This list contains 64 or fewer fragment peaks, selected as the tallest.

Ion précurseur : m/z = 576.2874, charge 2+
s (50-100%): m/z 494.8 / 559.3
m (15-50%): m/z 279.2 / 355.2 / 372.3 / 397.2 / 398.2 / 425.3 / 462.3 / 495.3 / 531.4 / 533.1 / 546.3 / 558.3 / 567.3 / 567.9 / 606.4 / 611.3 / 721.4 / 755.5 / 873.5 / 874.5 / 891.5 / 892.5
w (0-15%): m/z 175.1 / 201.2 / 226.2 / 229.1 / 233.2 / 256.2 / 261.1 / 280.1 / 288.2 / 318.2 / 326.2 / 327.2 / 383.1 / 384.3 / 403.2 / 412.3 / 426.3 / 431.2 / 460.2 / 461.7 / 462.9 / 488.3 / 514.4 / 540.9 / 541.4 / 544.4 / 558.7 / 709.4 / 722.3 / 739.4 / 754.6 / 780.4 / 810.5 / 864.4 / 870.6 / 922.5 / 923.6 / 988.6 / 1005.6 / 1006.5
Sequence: YPGLDSFPQK, probability 0.99
Mods: none
Chemical formula: C54H78N12O16
Error: -4.9 ppm
Bond coverage: 7 of 9
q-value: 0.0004
From protein: plant cystathionine gamma-synthase (AB1Y20_010489, A0AB34IQY1)
Measured neutral mass: 1150.560 Da
Residues whose order the peaks leave open: S6-F7, P8-Q9
Annotation:
494.8 → y9^2
891.5 → y8
721.4 → y6
567.3 → parent-18^2
873.5 → y8-18
372.3 → y3
606.4 → y5
546.3 → b5
892.5 → y8+i
355.2 → y3-17
403.2 → a4
261.1 → b2
431.2 → b4
233.2 → a2
722.3 → y6+i
1005.6 → b9
780.4 → b7
318.2 → b3
988.6 → y9

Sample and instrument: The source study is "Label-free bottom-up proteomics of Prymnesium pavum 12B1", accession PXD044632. Source organism: Prymnesium parvum. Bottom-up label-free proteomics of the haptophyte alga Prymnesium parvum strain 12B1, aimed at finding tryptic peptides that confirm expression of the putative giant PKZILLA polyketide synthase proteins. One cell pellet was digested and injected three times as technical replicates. The peptides result from digestion with trypsin. Measured on Orbitrap Fusion (CID). Fragment masses are of low resolution, good to about 0.5 m/z.